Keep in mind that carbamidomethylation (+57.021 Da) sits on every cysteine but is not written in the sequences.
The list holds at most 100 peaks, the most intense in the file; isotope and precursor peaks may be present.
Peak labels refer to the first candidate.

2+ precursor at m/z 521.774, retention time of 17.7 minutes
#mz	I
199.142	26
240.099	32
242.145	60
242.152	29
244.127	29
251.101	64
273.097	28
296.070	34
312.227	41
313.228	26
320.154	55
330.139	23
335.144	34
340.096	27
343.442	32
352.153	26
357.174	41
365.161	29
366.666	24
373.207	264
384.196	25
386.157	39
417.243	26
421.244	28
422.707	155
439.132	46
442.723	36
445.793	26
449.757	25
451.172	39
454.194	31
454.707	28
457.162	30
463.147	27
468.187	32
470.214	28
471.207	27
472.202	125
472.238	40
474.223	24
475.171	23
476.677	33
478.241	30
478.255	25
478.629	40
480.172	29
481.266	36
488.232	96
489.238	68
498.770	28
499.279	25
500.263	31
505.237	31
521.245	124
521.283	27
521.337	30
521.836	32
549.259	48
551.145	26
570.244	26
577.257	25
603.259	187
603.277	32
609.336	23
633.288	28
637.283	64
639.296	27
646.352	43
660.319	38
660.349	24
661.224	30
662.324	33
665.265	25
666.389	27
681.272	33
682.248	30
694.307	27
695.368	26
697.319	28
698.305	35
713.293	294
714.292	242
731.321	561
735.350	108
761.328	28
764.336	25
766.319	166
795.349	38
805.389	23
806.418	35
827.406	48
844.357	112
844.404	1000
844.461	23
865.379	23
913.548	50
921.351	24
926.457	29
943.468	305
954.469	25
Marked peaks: 373.207: y3 +PEK, 488.232: y4 +D, 603.259: y5 +D, 731.321: y6 +Q, 844.404: y7 +L, 422.707: y7²⁺, 943.468: y8 +V, 472.238: y8²⁺, 199.142: b2 +VV, 312.227: b3 +L, 471.207: y4-NH3, 357.174: int. LQD, 472.202: int. LQDD
Interpretation: VVLQDDPEK
How sure: almost certain, 99%
Not ruled out: nothing close
PTMs: none; Molecular formula: C45H75N11O17; Calculated monoisotopic mass: 1041.5342 Da; Explained intensity: 44%; Backbone bonds with an ion: 6 of 8; Protein match: Beta-lactamase family protein (CCNA_03294, A0A0H3CB89); Position in protein: 248-256; Species: Caulobacter vibrioides

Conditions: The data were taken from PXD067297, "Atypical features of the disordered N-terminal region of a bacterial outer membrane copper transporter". The sample derives from Caulobacter vibrioides NA1000. Conditions of this sample: strain: NA1000; medium: PYE. Digest: trypsin. What were the spectra measured on? timsTOF Pro.